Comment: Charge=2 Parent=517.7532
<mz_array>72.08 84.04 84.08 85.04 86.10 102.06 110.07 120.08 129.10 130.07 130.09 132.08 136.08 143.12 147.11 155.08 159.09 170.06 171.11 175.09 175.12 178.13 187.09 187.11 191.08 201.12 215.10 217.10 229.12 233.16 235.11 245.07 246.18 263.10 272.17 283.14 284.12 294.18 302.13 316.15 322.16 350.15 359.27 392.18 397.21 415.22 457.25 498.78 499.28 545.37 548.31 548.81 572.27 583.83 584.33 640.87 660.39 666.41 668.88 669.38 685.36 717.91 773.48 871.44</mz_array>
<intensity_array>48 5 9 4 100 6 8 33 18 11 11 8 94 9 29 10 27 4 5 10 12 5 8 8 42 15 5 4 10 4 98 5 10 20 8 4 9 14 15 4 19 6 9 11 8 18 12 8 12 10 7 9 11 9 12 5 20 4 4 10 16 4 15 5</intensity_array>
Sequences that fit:
1) YWLDYFK - very high, 99%
Calculated mass: 1033.4909 Da
Precursor error: +0.9 ppm
Backbone bonds with an ion: 6 of 6
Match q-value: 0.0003
Taxon: Mus musculus
Residues the ladder does not order: none
Peak annotations: 86.10 imm(L/I), 136.08 imm(Y), 120.08 imm(F), 147.11 y1, 159.09 imm(W), 322.16 a2, 129.10 y1-H2O, 685.36 y5, 294.18 y2, 457.25 y3, 392.18 internal LDY, 572.27 y4, 130.09 y1-NH3, 84.08 imm(K-NH3), 350.15 b2, 871.44 y6
Apparently also in the isolation window: DFIDSVLVK, 2+, precursor 518.29. Ions: 246.18 y2, 263.10 b2, 359.27 y3, 545.37 y5, 660.39 y6, 773.48 y7

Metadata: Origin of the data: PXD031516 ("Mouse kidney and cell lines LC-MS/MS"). The origin of the sample is Mus musculus. Recorded for this sample: genotype: wild type. Cleaved with trypsin. Which fragmentation method? HCD.